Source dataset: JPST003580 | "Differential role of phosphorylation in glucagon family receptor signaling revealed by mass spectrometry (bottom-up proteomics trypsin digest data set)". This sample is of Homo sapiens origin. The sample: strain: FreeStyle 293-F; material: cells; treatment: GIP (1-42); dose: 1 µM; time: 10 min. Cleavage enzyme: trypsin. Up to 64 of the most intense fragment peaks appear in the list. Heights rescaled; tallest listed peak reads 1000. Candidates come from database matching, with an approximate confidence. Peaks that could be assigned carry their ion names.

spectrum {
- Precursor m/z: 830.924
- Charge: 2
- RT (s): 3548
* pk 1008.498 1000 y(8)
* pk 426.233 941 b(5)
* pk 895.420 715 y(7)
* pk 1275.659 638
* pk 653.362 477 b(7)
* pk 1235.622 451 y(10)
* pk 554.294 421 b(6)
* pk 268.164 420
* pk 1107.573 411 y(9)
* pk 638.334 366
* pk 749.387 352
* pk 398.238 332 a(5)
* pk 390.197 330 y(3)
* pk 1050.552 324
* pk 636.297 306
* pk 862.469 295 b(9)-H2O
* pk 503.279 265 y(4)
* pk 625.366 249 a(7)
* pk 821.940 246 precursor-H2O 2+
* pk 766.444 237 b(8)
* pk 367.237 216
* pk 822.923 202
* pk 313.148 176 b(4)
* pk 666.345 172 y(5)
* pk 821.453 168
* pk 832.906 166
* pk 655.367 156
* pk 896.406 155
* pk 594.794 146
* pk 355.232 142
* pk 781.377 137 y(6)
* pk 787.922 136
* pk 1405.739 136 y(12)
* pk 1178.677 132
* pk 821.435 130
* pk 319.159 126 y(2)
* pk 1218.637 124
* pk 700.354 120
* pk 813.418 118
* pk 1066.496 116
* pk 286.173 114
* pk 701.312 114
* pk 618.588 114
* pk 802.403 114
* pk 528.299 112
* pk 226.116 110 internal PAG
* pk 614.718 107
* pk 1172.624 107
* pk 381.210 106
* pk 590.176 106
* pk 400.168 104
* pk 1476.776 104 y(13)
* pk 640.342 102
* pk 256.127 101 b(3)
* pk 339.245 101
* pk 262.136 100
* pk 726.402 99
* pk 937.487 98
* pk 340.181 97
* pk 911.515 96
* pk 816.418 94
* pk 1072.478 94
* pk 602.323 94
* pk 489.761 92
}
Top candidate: SPAGLQVLNDYLAD(+57.02)K
Confidence: 70%
Neutral mass: 1659.833 Da